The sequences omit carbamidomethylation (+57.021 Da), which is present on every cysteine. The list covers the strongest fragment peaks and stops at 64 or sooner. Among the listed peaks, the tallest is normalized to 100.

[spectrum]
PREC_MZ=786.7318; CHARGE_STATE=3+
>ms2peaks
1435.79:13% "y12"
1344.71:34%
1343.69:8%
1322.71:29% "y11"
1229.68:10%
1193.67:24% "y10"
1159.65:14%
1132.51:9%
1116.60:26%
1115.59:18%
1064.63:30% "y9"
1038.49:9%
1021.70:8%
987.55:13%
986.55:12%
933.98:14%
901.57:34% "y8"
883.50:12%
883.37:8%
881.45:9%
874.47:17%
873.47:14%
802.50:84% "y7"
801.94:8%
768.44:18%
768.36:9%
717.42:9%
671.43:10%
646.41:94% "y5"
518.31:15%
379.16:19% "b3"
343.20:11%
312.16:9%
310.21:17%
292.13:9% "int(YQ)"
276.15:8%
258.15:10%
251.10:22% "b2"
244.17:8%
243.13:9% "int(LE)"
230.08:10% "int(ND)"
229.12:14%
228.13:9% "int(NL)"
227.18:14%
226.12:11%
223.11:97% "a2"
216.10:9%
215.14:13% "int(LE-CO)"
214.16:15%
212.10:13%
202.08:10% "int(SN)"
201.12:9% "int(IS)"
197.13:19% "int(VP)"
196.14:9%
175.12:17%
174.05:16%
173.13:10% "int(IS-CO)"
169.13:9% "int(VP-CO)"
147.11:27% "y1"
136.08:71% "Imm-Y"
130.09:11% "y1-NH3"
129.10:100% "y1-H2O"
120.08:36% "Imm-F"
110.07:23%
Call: SYQISNDNLEEYVGVPVFRK isolated at M+1
Match probability: 0.80
Alternatives: SYQISN(deam)DNLEEYVGVPVFRK (0.05); anything else (0.15)
Either deamidation, or the instrument picked a heavier isotope.
Precursor neutral mass: 2357.174 Da (M+1 peak)

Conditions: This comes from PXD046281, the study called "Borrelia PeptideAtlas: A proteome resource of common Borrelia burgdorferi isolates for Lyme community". The sample was taken from Borreliella burgdorferi. Conditions of this sample: run type: fraction series; strain: B31-5A4; extract: total proteome, high pH reversed-phase fractionation; fraction: fraction 10.